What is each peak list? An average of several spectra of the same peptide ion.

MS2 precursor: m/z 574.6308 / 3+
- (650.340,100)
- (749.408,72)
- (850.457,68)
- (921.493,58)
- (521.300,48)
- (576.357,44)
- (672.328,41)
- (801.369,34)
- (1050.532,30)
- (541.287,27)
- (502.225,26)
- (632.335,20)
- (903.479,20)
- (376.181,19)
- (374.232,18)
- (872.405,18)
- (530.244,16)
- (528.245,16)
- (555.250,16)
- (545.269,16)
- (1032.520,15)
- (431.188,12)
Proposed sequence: MGLEAAVEATVEFLNK
Certainty: 99%
Could also be: none in contention
Chemical formula: C76H124N18O25S | Calculated monoisotopic mass: 1720.8706 Da | Bond coverage: 9 of 15 | Order taken from the database: M1-E4, A6-V7, L14-K16
Ions assigned:
- 374.232: y3
- 376.181: int(VEF)
- 431.188: b4
- 502.225: b5
- 521.300: y4
- 555.250: b6-H2O
- 632.335: y5-H2O
- 650.340: y5
- 672.328: b7
- 749.408: y6
- 801.369: b8
- 850.457: y7
- 872.405: b9
- 903.479: y8-H2O
- 921.493: y8
- 1032.520: y9-H2O
- 1050.532: y9

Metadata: Biological source: Zea mays. Fragmentation | CID.